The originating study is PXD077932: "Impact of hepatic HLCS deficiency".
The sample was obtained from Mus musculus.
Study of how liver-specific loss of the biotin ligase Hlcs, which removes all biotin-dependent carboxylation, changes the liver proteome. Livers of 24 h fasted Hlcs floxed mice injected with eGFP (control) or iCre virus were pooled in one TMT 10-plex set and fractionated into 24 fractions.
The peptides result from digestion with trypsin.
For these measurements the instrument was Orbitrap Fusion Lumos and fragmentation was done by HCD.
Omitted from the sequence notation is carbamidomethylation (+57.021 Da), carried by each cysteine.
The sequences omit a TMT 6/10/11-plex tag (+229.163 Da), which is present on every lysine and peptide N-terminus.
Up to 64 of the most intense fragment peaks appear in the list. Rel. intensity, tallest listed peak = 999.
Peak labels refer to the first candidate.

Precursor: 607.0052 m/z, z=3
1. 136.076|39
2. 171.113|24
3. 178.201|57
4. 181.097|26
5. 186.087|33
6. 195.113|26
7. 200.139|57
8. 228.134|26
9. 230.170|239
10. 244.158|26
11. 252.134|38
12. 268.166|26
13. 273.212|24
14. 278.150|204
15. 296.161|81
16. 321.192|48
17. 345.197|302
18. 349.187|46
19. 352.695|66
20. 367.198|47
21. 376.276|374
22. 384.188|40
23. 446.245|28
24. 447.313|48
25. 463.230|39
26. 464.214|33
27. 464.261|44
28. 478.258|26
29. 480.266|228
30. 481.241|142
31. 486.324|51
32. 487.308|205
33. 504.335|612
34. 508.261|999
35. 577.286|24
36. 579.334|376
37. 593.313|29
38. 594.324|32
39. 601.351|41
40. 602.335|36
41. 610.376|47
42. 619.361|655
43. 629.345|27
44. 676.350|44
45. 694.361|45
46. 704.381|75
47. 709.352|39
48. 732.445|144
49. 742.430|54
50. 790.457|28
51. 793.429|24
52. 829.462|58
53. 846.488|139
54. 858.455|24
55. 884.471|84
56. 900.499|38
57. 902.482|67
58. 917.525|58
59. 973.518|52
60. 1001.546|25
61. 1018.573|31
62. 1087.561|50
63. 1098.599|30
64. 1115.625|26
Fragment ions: [(376.28, "y1"), (504.34, "y2"), (619.36, "y3"), (732.45, "y4"), (846.49, "y5"), (917.53, "y6"), (1018.57, "y7"), (1115.63, "y8"), (345.20, "b1"), (508.26, "b2"), (704.38, "b4"), (902.48, "b6"), (973.52, "b7"), (1087.56, "b8"), (486.32, "y2-H2O"), (487.31, "y2-NH3"), (244.16, "y2-NH3^2"), (601.35, "y3-H2O"), (602.34, "y3-NH3"), (829.46, "y5-NH3"), (900.50, "y6-NH3"), (1001.55, "y7-NH3"), (1098.60, "y8-NH3"), (884.47, "b6-H2O"), (480.27, "a2"), (579.33, "a3"), (186.09, "AN internal"), (195.11, "PP internal"), (200.14, "NL-CO internal"), (228.13, "NL internal"), (278.15, "PPT-H2O internal"), (296.16, "PPT internal"), (367.20, "PPTA internal"), (384.19, "PTAN internal"), (481.24, "PPTAN internal"), (594.32, "PPTANL internal"), (136.08, "Y immonium"), (230.17, "tag ion")]
Rank 1: DYVPPTANLDQK
Conf.: 0.99
Molecular formula: C76[13C]8H133N17[15N]2O25
Calculated monoisotopic mass: 1817.9929 Da
Error: +0.5 ppm
Backbone bonds with an ion: 10 of 11
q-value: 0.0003
Protein: Staphylococcal nuclease domain-containing protein 1 (Snd1, Q78PY7)
Taxon: Mus musculus
Neutral mass: 1817.994 Da
Order not shown by the fragments: V3-P4